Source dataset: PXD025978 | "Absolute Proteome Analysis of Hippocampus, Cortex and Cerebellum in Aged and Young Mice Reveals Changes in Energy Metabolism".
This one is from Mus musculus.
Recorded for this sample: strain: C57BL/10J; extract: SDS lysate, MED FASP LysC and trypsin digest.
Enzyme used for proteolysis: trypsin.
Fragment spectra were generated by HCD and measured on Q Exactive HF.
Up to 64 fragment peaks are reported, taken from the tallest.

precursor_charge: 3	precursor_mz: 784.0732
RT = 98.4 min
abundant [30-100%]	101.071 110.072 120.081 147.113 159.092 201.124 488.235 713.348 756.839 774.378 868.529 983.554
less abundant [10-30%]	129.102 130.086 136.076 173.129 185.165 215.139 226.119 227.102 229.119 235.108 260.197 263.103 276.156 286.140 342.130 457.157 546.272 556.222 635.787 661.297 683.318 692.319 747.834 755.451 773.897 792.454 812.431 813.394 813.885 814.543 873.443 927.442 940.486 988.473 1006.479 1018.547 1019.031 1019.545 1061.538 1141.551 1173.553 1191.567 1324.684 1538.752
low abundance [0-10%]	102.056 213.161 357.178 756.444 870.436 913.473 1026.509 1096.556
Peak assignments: y1+ +K at 147.113; y2+ +E at 276.156; y4+ +PD at 488.235; y6+ +PQ at 713.348; y6++ at 357.178; y8+ +DV at 927.442; y9+ +V at 1026.509; y19++ at 1061.538; b2+ +DL at 229.119; b3+ +G at 286.140; b8+ at 868.529; b9+ +D at 983.554; b12+ +PED at 1324.684; y1-H2O+ at 129.102; y1-NH3+ at 130.086; a2+ at 201.124; int PQ at 226.119; int PE at 227.102; int DPE at 342.130; int DPED at 457.157; int PEDVD at 556.222; immonium Q at 101.071; immonium E at 102.056
Likeliest peptide: DLGVTRLLDPEDVDVPQPDEK
Estimated confidence: 0.90
Monoisotopic mass: 2349.1700 Da; Intensity explained: 47%; Backbone bonds with an ion: 10 of 20; Protein: Plectin (Plec, Q9QXS1); Position in protein: 377-397; Species: Mus musculus